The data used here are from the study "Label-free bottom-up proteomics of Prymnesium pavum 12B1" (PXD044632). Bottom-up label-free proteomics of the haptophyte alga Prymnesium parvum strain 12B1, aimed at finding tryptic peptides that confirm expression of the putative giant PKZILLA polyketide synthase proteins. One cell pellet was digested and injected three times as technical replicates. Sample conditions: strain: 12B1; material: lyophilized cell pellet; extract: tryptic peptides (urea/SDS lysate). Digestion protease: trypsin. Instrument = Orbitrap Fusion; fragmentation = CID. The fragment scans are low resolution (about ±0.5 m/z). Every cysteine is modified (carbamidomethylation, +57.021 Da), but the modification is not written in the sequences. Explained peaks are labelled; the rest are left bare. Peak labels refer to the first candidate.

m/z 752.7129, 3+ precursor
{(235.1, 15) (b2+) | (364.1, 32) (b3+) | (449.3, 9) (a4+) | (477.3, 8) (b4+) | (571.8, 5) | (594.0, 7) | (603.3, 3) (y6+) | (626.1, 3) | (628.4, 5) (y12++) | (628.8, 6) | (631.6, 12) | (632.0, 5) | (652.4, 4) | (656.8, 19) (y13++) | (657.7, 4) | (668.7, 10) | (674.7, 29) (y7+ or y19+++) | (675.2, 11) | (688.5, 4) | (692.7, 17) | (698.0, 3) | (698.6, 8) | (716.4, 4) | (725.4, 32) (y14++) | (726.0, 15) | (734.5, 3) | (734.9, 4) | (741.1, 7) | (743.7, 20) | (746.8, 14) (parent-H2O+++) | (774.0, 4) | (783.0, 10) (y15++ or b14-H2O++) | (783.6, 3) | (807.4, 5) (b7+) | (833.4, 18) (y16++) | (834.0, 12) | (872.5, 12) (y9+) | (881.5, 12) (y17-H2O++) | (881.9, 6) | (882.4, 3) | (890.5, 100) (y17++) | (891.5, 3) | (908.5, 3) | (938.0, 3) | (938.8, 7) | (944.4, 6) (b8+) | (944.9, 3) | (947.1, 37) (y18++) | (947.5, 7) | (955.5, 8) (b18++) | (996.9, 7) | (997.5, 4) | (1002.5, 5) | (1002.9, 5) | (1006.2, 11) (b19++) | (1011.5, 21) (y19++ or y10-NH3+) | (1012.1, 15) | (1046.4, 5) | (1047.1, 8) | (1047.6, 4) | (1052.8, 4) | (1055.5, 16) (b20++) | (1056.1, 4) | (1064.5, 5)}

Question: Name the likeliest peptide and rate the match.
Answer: YAEINTDHGLNRPTAGAQTVK, 99%

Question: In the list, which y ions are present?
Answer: y6, y9, y12, y13, y14, y16, y17 and y18.

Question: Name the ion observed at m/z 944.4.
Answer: The peak at m/z 944.4 is the ion b8+, which here means the first 8 residues (YAEINTDH), charge 1+.